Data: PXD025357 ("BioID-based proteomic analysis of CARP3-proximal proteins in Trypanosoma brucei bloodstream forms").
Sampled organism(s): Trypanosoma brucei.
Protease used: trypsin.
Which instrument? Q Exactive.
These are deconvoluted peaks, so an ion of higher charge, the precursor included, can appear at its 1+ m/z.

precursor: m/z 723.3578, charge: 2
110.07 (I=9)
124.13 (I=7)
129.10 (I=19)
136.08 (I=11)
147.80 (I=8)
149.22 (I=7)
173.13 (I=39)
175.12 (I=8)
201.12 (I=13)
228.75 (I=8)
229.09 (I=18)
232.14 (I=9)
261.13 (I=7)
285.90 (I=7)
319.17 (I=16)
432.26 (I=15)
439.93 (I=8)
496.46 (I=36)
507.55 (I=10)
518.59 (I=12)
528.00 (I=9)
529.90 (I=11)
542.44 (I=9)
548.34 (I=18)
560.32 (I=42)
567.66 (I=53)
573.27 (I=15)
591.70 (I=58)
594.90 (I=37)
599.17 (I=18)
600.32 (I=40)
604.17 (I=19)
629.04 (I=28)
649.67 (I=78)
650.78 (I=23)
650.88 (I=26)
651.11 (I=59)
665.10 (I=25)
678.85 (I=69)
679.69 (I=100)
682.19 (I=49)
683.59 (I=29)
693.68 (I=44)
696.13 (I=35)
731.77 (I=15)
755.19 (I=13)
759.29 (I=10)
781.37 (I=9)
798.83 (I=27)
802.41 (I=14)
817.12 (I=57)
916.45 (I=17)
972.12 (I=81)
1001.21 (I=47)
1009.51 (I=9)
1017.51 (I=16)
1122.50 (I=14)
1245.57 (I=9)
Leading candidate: SINNTNNQGALSGR [high]
Modified residues: none; Calculated monoisotopic mass: 1444.7019 Da; Precursor mass error: -0.6 ppm; Matched intensity: 13%; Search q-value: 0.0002; Protein's organism: Trypanosoma brucei; Precursor neutral mass: 1444.701 Da; Order taken from the database: S1-I2, N7-Q8, G9-A10
Annotated peaks: a2 at 173.13, y1 at 175.12, b2 at 201.12, y2 at 232.14, y3 at 319.17, y4 at 432.26, y6 at 560.32, y8 at 802.41, y9 at 916.45, y10 at 1017.51